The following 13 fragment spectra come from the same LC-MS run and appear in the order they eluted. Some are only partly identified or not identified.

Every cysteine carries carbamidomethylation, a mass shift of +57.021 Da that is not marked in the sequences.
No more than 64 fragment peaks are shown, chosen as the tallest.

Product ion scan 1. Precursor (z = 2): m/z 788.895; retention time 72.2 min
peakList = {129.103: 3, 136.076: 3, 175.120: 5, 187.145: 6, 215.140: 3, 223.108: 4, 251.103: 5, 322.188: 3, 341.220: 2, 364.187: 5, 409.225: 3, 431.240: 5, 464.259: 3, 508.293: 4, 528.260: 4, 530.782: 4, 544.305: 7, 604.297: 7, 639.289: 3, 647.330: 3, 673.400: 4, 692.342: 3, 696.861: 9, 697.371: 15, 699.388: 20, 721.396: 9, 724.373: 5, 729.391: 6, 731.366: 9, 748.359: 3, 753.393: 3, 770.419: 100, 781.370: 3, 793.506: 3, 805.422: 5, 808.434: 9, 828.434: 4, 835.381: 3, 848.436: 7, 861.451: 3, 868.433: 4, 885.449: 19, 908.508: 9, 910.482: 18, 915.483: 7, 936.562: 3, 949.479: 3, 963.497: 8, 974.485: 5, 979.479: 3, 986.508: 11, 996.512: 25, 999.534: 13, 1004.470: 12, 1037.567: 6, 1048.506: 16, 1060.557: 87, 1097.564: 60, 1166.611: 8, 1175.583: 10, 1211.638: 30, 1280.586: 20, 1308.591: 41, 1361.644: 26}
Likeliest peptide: TIADDPNQNVVSFR with an M+1 precursor
Reliability: 0.99
Fragment ions:
- 175.12: y1
- 322.19: y2
- 409.23: y3
- 508.29: y4
- 721.40: y6
- 963.50: y8
- 1060.56: y9
- 530.78: y9 2+
- 1175.58: y10
- 1361.64: y12
- 215.14: b2
- 187.15: a2

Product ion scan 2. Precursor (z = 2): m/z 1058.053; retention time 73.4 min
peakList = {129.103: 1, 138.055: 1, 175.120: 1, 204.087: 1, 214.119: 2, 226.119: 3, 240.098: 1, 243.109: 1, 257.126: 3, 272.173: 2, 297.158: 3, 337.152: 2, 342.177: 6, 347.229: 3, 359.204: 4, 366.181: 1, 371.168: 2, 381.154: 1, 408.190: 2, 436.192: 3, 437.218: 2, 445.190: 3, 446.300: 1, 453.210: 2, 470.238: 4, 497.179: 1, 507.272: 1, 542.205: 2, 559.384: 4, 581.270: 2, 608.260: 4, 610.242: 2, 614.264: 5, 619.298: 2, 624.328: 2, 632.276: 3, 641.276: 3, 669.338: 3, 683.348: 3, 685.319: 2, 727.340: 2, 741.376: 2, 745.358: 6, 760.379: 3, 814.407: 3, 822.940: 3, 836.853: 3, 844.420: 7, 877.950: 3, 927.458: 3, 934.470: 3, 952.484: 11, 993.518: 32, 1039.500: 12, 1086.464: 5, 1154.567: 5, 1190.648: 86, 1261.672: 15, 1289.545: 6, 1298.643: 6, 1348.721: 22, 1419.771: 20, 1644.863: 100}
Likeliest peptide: VNQQPQASAPTSCSVLVTVK with an M+1 precursor
Reliability: 0.99
Fragment ions:
- 347.23: y3
- 446.30: y4
- 559.38: y5
- 1190.65: y11
- 1261.67: y12
- 1348.72: y13
- 1419.77: y14
- 1644.86: y16
- 822.94: y16 2+
- 214.12: b2
- 342.18: b3
- 470.24: b4
- 129.10: y1-H2O
- 877.95: y17-H2O 2+
- 453.21: b4-NH3
- 226.12: QP internal
- 243.11: NQ internal
- 257.13: QQ internal
- 297.16: PQA internal
- 371.17: NQQ internal
- 632.28: PTSCSV internal

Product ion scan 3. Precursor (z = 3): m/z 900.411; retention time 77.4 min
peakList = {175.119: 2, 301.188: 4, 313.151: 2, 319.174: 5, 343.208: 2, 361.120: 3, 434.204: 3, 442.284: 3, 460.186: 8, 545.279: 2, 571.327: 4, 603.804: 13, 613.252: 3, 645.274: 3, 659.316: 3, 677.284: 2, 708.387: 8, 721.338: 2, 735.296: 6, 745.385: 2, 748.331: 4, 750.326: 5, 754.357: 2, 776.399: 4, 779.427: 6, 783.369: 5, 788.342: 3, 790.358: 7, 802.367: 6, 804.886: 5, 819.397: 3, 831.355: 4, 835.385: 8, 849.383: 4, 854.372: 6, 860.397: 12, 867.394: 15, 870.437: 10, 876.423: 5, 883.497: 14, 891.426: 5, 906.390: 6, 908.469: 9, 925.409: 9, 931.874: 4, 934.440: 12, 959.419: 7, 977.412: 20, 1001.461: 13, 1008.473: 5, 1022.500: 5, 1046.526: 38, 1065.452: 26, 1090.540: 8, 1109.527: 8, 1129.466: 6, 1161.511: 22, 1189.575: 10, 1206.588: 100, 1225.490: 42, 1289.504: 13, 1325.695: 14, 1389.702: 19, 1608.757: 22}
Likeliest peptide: TPAGGSCFAGALGSEEPSNEAHEVAPR with an M+1 precursor
Reliability: 0.99
Fragment ions:
- 175.12: y1
- 343.21: y3
- 442.28: y4
- 571.33: y5
- 708.39: y6
- 779.43: y7
- 908.47: y8
- 1022.50: y9
- 1109.53: y10
- 1206.59: y11
- 603.80: y11 2+
- 1608.76: y15
- 804.89: y15 2+
- 906.39: b10
- 977.41: b11
- 891.43: y8-NH3
- 1189.58: y11-NH3
- 659.32: y12-H2O 2+
- 613.25: b7-H2O
- 831.36: b9-H2O
- 959.42: b11-H2O

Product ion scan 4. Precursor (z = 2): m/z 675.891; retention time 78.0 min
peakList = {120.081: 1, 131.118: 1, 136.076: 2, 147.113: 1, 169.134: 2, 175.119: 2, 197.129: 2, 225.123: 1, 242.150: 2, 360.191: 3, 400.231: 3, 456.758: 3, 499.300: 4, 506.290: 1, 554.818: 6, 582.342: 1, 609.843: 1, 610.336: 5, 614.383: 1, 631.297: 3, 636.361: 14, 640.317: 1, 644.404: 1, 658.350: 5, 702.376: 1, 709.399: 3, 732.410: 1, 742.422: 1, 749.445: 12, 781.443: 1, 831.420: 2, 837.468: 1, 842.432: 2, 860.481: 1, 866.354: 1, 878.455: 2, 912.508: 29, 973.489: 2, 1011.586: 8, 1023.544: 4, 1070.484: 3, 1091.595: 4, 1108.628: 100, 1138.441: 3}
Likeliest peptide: LQPVYLHVAGPR with an M+1 precursor
Reliability: 0.99
Fragment ions:
- 175.12: y1
- 400.23: y4
- 499.30: y5
- 636.36: y6
- 749.45: y7
- 912.51: y8
- 456.76: y8 2+
- 506.29: y9 2+
- 1108.63: y10
- 554.82: y10 2+
- 242.15: b2
- 732.41: y7-NH3
- 1091.60: y10-NH3
- 610.34: y11-NH3 2+
- 225.12: b2-NH3
- 169.13: PV-CO internal
- 197.13: PV internal
- 360.19: PVY internal
- 136.08: imm. Y

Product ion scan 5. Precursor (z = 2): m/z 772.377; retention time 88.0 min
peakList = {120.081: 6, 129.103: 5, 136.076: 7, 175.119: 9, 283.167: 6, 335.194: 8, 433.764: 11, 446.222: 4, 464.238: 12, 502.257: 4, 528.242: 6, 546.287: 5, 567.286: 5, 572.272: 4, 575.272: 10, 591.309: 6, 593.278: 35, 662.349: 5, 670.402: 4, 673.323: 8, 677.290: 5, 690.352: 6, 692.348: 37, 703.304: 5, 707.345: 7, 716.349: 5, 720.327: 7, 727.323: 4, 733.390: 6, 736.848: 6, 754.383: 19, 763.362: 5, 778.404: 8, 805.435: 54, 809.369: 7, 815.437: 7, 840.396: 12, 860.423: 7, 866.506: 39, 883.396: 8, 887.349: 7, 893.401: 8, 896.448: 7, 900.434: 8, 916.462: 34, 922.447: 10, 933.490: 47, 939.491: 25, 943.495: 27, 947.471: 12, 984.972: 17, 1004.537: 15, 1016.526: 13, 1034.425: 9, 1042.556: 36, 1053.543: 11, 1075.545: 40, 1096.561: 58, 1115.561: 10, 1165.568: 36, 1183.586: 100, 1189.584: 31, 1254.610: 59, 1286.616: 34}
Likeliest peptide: VGMASYQLVEESTK with an M+2 precursor
Reliability: 0.90
Fragment ions:
- 335.19: y3
- 464.24: y4
- 593.28: y5
- 692.35: y6
- 805.44: y7
- 933.49: y8
- 1096.56: y9
- 1183.59: y10
- 1254.61: y11
- 446.22: y4-H2O
- 575.27: y5-H2O
- 916.46: y8-NH3
- 1165.57: y10-H2O
- 129.10: a2
- 136.08: imm. Y

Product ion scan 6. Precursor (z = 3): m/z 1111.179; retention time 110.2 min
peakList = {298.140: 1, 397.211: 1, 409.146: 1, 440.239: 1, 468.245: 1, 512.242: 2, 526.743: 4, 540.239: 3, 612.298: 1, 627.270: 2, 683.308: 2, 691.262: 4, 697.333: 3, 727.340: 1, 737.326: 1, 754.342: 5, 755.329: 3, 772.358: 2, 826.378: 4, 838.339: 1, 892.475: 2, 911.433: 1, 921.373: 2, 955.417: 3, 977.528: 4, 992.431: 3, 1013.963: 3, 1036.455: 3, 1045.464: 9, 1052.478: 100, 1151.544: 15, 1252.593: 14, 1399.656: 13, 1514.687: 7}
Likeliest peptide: SGNAGGLSGAPAEVAPM(ox)TTEDFTVPEEQEAGHR with an M+3 precursor
Reliability: 0.90
Fragment ions:
- 440.24: y4
- 697.33: y6
- 826.38: y7
- 955.42: y8
- 1052.48: y9
- 526.74: y9 2+
- 1151.54: y10
- 1252.59: y11
- 1399.66: y12
- 1514.69: y13
- 1045.46: y18 2+
- 772.36: b10
- 1036.46: y18-H2O 2+
- 540.24: b7-NH3
- 627.27: b8-NH3
- 683.31: b9-H2O
- 754.34: b10-H2O
- 755.33: b10-NH3
- 298.14: PAE internal
- 397.21: PAEV internal
- 468.25: PAEVA internal
- 691.26: PM(ox)TTED internal

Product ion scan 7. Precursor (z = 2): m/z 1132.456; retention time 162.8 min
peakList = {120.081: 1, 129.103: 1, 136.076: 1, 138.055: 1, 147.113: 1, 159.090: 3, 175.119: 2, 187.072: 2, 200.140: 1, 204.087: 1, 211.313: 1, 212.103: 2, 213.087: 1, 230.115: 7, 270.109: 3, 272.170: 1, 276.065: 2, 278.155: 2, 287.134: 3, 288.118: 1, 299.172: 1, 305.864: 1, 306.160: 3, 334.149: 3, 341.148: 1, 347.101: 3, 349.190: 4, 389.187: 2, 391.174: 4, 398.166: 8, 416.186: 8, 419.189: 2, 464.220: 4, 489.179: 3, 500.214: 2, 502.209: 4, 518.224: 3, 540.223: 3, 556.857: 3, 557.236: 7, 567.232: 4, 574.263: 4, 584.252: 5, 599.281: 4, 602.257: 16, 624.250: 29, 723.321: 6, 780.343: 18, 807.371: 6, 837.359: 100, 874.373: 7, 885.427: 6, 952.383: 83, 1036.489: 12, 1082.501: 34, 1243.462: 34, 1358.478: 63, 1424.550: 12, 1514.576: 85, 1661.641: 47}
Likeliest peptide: GETQWFGVDCMN(deam)GGVCDAMK with an M+1 precursor
Reliability: 0.90
Fragment ions:
- 147.11: y1
- 278.16: y2
- 349.19: y3
- 464.22: y4
- 624.25: y5
- 723.32: y6
- 780.34: y7
- 837.36: y8
- 952.38: y9
- 1243.46: y11
- 1358.48: y12
- 1514.58: y14
- 1661.64: y15
- 187.07: b2
- 288.12: b3
- 416.19: b4
- 602.26: b5
- 129.10: y1-H2O
- 270.11: b3-H2O
- 398.17: b4-H2O
- 584.25: b5-H2O
- 574.26: a5
- 212.10: TQ-H2O internal
- 230.12: TQ internal
- 276.07: DC internal
- 347.10: CDA internal
- 391.17: WFG internal
- 120.08: imm. F
- 159.09: imm. W

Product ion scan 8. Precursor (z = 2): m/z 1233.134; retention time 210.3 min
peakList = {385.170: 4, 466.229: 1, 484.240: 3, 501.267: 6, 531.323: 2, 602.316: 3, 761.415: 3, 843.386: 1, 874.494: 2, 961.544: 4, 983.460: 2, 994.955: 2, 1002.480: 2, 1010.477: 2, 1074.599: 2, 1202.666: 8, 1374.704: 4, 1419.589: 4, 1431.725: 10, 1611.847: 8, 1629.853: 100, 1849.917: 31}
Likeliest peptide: DSVTVLGYPTGGDQLSITEGIVSR with an M+1 precursor
Reliability: 0.90
Fragment ions:
- 531.32: y5
- 761.42: y7
- 874.49: y8
- 961.54: y9
- 1074.60: y10
- 1202.67: y11
- 1374.70: y13
- 1431.73: y14
- 1629.85: y16
- 1849.92: y18
- 1611.85: y16-H2O
- 385.17: b4-H2O
- 484.24: b5-H2O

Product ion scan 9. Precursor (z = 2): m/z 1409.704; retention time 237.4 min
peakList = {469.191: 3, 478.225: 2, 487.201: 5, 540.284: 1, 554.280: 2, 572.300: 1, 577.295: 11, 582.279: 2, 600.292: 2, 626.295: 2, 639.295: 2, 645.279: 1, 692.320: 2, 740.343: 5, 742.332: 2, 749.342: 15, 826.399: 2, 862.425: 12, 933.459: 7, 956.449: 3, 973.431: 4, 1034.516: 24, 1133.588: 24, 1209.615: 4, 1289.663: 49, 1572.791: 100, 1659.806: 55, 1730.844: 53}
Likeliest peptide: EIEDIGTQSLASPADGVVTALGDVSSER with an M+2 precursor
Reliability: 0.99
Fragment ions:
- 478.23: y4
- 577.30: y5
- 692.32: y6
- 749.34: y7
- 862.43: y8
- 933.46: y9
- 1034.52: y10
- 1133.59: y11
- 1289.66: y13
- 1572.79: y16
- 1659.81: y17
- 1730.84: y18
- 487.20: b4
- 600.29: b5
- 973.43: b9
- 469.19: b4-H2O
- 582.28: b5-H2O
- 639.30: b6-H2O
- 740.34: b7-H2O

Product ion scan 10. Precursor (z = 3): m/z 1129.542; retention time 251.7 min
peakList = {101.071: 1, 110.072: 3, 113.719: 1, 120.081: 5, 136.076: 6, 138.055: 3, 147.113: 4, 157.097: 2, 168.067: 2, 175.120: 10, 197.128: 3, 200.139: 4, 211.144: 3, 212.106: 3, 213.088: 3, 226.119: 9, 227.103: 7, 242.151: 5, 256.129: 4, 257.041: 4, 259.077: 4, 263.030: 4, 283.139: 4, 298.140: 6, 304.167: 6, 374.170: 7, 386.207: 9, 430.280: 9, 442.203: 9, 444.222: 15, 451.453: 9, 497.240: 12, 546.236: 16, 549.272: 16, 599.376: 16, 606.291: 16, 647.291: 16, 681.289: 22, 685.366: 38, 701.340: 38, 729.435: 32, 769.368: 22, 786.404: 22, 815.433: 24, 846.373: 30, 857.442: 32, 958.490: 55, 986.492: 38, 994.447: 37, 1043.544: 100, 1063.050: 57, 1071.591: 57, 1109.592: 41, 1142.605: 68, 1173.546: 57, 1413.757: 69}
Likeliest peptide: QVSVQLPEIDM(ox)EEDQDAAASAALNDAVEGVVR with an M+1 precursor
Reliability: 0.50
Not ruled out: QVSVQLPEIDM(ox)EEDQ(deam)DAAASAALNDAVEGVVR, probability 0.05; something else, probability 0.45
Fragment ions under the best match:
- 175.12: y1
- 430.28: y4
- 729.44: y7
- 958.49: y9
- 1071.59: y10
- 1142.61: y11
- 1109.59: b10
- 298.14: b3-NH3
- 101.07: a1
- 200.14: a2

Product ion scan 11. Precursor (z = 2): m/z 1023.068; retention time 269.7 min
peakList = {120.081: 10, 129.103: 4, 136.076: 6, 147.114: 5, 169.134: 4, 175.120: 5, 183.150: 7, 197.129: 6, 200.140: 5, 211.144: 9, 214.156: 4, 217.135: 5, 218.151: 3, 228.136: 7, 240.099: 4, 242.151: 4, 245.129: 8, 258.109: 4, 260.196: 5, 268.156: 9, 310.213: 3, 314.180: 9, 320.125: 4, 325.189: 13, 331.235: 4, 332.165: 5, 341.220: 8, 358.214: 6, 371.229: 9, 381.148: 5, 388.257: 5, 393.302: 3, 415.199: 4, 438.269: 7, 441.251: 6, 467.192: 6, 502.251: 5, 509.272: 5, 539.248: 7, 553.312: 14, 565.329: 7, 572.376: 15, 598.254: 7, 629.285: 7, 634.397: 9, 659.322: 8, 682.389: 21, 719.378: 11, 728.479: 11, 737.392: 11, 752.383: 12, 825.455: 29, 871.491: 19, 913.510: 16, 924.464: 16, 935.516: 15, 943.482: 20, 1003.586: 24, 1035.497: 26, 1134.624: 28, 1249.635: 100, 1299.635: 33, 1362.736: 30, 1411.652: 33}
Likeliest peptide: LPFPVQLDAQATEFVQIK with an M+1 precursor
Reliability: 0.99
Fragment ions:
- 147.11: y1
- 260.20: y2
- 388.26: y3
- 634.40: y5
- 935.52: y8
- 1134.62: y10
- 1249.64: y11
- 1362.74: y12
- 211.14: b2
- 358.21: b3
- 682.39: b6
- 129.10: y1-H2O
- 371.23: y3-NH3
- 737.39: y13-NH3 2+
- 183.15: a2
- 325.19: PVQ internal
- 341.22: VQL internal
- 438.27: PVQL internal
- 441.25: PFPV internal
- 120.08: imm. F

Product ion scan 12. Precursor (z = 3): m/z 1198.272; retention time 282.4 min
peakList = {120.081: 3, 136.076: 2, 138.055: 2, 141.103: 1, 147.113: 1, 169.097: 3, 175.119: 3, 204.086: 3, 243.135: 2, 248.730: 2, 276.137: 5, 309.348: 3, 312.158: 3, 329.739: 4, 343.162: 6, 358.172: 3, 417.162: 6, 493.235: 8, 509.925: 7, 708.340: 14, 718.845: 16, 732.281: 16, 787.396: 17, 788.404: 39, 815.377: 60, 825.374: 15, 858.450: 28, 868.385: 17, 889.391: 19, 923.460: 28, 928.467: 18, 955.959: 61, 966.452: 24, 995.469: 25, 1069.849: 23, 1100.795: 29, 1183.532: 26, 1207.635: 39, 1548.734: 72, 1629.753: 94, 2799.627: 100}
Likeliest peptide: QFVLSQQSGGSTSFLLPALPSLSENLSGHDSSGSR with an M+2 precursor
Reliability: 0.60
Not ruled out: something else, probability 0.40
Fragment ions:
- 175.12: y1
- 493.24: y5
- 889.39: y9
- 1629.75: y16
- 815.38: y16 2+
- 955.96: y19 2+
- 276.14: b2
- 358.17: b3-NH3
- 120.08: imm. F

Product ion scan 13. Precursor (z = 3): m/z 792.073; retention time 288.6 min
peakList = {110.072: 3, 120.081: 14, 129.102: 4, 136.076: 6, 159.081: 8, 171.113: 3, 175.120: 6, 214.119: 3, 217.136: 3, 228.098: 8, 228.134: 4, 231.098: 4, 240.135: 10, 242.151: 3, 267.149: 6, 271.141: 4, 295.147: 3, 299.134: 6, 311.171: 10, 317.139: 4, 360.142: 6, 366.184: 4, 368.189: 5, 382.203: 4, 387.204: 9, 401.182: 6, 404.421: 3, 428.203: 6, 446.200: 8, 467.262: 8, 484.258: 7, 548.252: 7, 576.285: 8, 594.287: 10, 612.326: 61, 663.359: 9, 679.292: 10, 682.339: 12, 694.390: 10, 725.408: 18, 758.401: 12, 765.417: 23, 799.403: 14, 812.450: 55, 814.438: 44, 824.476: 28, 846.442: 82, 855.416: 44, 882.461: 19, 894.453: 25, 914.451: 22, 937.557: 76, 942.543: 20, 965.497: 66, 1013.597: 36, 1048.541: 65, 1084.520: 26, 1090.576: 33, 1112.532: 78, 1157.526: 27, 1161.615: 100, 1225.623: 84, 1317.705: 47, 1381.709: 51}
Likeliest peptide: TGSAFFAPAAAGVLM(ox)AEAYLKDR with an M+1 precursor
Reliability: 0.90
Fragment ions:
- 175.12: y1
- 694.39: y5
- 765.42: y6
- 894.45: y7
- 965.50: y8
- 1112.53: y9
- 1225.62: y10
- 1381.71: y12
- 846.44: y16 2+
- 1048.54: y9-CH4SO
- 548.25: y9-NH3 2+
- 1161.62: y10-CH4SO
- 1317.71: y12-CH4SO
- 814.44: y16-CH4SO 2+
- 228.10: b3-H2O
- 299.13: b4-H2O
- 446.20: b5-H2O
- 214.12: AAA internal
- 228.13: AGV internal
- 240.14: APA internal
- 271.14: AAAG internal
- 311.17: APAA internal
- 368.19: PAAAG internal
- 387.20: FAPA internal
- 467.26: PAAAGV internal
- 120.08: imm. F
- 136.08: imm. Y

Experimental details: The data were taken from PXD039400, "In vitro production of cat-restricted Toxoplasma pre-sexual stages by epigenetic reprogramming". Organisms in this study: Homo sapiens and Toxoplasma gondii RH. Infected human fibroblasts were lysed in cell lysis buffer. Proteins were stacked on a NuPAGE gel and digested in-gel with trypsin. NanoLC-MS/MS used a 200 cm µPAC column, a 360-min gradient and a Q Exactive HF. The sample: strain: RH AP2XII-1 mAID / AP2XI-2 mAID; material: infected human foreskin fibroblast cells; genotype: AP2XII-1 and AP2XI-2 conditional double knockdown (auxin-inducible degron); treatment: indole-3-acetic acid (AP2 depletion); time: 48 h; medium: DMEM with 10% fetal bovine serum. Digestion was done with trypsin. The experiment used Q Exactive HF as its mass spectrometer.